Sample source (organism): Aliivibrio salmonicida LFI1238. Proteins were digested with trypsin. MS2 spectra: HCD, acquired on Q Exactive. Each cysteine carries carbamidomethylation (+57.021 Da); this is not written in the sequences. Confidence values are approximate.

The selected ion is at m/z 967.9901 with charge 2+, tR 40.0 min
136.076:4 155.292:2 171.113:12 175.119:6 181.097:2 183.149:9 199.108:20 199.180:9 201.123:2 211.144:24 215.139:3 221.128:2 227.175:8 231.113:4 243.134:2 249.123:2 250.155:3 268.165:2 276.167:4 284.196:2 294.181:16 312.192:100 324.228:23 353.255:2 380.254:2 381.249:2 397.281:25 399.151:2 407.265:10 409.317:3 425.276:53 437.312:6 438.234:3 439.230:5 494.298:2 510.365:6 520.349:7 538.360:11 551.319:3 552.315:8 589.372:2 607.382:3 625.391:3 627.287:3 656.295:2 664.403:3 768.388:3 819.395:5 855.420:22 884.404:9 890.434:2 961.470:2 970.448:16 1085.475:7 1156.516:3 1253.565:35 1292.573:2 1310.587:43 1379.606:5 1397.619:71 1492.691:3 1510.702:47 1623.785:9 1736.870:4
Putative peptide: TPLIISGPADDSSELYTR
Estimated confidence: firm
PTMs: none
Elemental formula: C84H135N21O31
Mass error: +1.2 ppm
Protein's organism: Aliivibrio salmonicida
Neutral mass: 1933.966 Da
Fragment assignments: 312.192 b3, 1397.619 y13, 425.276 b4, 1510.702 y14, 1310.587 y12, 1253.565 y11, 397.281 a4, 211.144 PL internal, 324.228 PLI internal, 855.420 y7, 199.108 b2, 970.448 y8, 294.181 b3-H2O, 171.113 a2, 538.360 b5, 407.265 b4-H2O, 1623.785 y15, 183.149 PL-CO internal, 199.180 LI-CO internal, 227.175 LI internal, 552.315 y4, 520.349 b5-H2O, 1085.475 y9, 437.312 PLII internal, 510.365 a5, 175.119 y1, 439.230 y3, 1379.606 y13-H2O, 276.167 y2, 136.076 Imm-Y, 1736.870 y16, 664.403 b7-H2O, 627.287 y11^2, 625.391 b6, 768.388 y6, 1492.691 y14-H2O, 607.382 b6-H2O, 215.139 EL-CO internal, 1156.516 y10, 1292.573 y12-H2O, 181.097 b2-H2O, 399.151 PADD internal, 284.196 a3, 201.123 IS internal, 243.134 EL internal